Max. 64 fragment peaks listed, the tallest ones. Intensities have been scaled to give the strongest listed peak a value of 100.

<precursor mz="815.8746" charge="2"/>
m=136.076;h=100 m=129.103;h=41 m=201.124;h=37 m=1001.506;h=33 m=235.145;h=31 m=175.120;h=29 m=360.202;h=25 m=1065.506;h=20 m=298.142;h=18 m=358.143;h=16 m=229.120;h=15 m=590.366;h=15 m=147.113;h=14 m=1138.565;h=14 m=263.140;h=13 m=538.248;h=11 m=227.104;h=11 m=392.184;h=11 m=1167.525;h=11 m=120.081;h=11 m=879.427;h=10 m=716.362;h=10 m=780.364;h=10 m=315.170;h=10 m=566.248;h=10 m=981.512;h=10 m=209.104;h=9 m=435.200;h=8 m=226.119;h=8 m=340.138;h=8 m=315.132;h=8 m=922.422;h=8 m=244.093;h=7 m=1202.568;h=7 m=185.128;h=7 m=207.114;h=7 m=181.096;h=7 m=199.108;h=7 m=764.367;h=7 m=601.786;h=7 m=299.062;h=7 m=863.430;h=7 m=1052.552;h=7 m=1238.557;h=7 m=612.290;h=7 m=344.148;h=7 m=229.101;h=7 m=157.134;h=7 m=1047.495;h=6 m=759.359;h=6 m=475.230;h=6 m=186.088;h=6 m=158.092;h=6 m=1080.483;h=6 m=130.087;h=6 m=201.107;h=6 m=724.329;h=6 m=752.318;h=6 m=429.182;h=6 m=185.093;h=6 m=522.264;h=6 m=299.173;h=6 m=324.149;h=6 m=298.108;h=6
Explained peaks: 175.120 y1+, 780.364 y6+, 879.427 y7+, 1065.506 y8+, 1202.568 y9+, 601.786 y9++, 229.101 b2+, 358.143 b3+, 429.182 b4+, 566.248 b5+, 752.318 b6+, 158.092 y1-NH3+, 716.362 y6-CH4SO+, 1001.506 y8-CH4SO+, 1047.495 y8-H2O+, 1138.565 y9-CH4SO+, 340.138 b3-H2O+, 201.107 a2+, 538.248 a5+, 724.329 a6+
Interpretation: MPEAHWVTEVM[+15.9949]ER
Estimated probability: 98%
Next best: n/a
Modifications: oxidation on M11; Theoretical neutral mass: 1629.7279 Da; Precursor error: +4.1 ppm; Matched intensity: 29%; Bond coverage: 7 of 12; Protein match: Nitrite oxidoreductase subunit A (narG, Q1PZD8); Precursor neutral mass: 1629.735 Da; Residues the ladder does not order: M1-P2, T8-E12
Further peaks fit a co-eluting peptide: DIYASGTYFHDGGAR (2+), giving 229.120 b2+, 360.202 y4+, 392.184 b3+, 475.230 y5+, 612.290 y6+, 759.359 y7+, 922.422 y8+, 1080.483 y10+, 1167.525 y11+, 1238.557 y12+

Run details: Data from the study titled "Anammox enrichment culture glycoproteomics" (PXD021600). Species listed for the study: Candidatus Kuenenia stuttgartensis and Candidatus Brocadia sapporoensis. Experimental condition: material: enrichment culture biomass. Cleavage enzyme: trypsin. The peptide ions were fragmented by HCD; the mass spectrometer was Q Exactive.